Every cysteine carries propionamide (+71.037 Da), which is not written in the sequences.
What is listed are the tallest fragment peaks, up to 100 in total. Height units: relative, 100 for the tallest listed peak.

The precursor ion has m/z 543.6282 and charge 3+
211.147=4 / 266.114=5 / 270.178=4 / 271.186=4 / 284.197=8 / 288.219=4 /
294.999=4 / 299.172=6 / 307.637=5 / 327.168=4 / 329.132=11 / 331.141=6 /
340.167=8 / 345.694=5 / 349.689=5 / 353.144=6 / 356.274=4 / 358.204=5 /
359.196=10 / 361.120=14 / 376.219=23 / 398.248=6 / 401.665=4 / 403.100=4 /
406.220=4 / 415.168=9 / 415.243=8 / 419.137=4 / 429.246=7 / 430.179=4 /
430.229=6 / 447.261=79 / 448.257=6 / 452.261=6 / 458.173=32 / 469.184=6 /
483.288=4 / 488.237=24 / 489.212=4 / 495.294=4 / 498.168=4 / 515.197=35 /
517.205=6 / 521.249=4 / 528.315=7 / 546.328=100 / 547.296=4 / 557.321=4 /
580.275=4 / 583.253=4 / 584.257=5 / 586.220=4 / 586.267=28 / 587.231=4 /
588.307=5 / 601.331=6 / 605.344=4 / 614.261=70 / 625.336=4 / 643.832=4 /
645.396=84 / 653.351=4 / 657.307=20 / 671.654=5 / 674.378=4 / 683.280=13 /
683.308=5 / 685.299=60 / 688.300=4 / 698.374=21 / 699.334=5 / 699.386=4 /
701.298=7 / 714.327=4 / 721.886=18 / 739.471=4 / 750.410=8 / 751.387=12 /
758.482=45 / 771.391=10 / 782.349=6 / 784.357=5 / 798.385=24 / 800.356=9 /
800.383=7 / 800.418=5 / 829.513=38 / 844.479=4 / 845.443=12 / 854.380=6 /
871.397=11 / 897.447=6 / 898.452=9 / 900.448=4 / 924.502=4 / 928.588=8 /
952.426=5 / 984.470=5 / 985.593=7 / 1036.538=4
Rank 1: SVPGCEGVALVVAQTK
Conf.: 0.99
Other contenders: none
Precursor error: +1.5 ppm; Explained intensity: 52%; Backbone bonds with an ion: 9 of 15; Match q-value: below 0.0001; Organism: Homo sapiens
Fragment matches:
546.33	y5
645.40	y6
447.26	y4
614.26	int PGCEGV
758.48	y7
829.51	y8
458.17	int PGCE
376.22	y3
721.89	y14^2
361.12	int GCE
683.28	b7-H2O
871.40	b9
359.20	y3-NH3
800.36	b8
284.20	int VAL
928.59	y9
701.30	b7
429.25	y4-H2O
985.59	y10
528.32	y5-H2O
782.35	b8-H2O
430.23	y4-NH3
299.17	int VAQ
358.20	y3-H2O
984.47	b10

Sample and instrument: Biological source: Homo sapiens. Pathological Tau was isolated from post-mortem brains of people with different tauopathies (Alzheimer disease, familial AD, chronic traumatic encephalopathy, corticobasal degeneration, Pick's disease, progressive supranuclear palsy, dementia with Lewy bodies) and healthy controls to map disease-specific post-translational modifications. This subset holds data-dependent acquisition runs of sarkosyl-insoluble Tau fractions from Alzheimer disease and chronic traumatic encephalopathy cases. Sample details: material: cerebral cortex; clinical group: Alzheimer disease; extract: sarkosyl-insoluble fraction. The sample was digested using trypsin. The peptides were measured on timsTOF Pro.